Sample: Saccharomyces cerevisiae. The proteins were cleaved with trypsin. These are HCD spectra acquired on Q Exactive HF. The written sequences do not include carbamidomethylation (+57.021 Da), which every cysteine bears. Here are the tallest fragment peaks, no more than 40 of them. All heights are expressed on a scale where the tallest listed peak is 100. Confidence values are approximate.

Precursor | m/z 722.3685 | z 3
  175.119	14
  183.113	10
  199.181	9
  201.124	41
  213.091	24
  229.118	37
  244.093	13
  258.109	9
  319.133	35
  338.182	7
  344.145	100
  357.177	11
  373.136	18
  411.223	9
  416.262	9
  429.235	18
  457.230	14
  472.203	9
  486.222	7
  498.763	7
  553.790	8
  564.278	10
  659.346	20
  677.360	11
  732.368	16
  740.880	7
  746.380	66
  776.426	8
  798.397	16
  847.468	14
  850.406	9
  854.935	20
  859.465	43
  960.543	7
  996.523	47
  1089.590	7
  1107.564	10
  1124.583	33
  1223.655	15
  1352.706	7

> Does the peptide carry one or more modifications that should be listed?
No.

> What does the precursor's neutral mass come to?
Neutral mass: 2164.084 Da; formula: (m/z − 1.00728) × 3.

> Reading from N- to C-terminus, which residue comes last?
Arginine, i.e. R.

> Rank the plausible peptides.
IDDIIDQEVQHLSGGELQR 99%

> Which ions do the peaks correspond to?
175.12 [y1]; 201.12 [a2]; 229.12 [b2]; 244.09 [int(DQ)]; 258.11 [int(QE)]; 338.18 [int(HLS)]; 344.15 [b3]; 357.18 [int(IDQ)]; 373.14 [int(DQE)]; 416.26 [y3]; 429.24 [a4]; 457.23 [b4]; 472.20 [int(DQEV)]; 486.22 [int(IDQE)]; 498.76 [y9(2+)]; 553.79 [y10-H2O(2+)]; 659.35 [y6]; 732.37 [y13-NH3(2+)]; 740.88 [y13(2+)]; 746.38 [y7]; 798.40 [y14(2+)]; 854.94 [y15(2+)]; 859.47 [y8]; 996.52 [y9]; 1107.56 [y10-NH3]; 1124.58 [y10]; 1223.66 [y11]

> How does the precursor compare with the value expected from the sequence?
Computed m/z 722.3660, giving +3.5 ppm error.

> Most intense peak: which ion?
Peak m/z 344.145 -> b3: the first 3 residues (IDD), charge 1+.

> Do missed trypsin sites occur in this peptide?
Zero missed sites.

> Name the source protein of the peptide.
Translation initiation factor RLI1 (RLI1, Q03195), residues 457 to 475.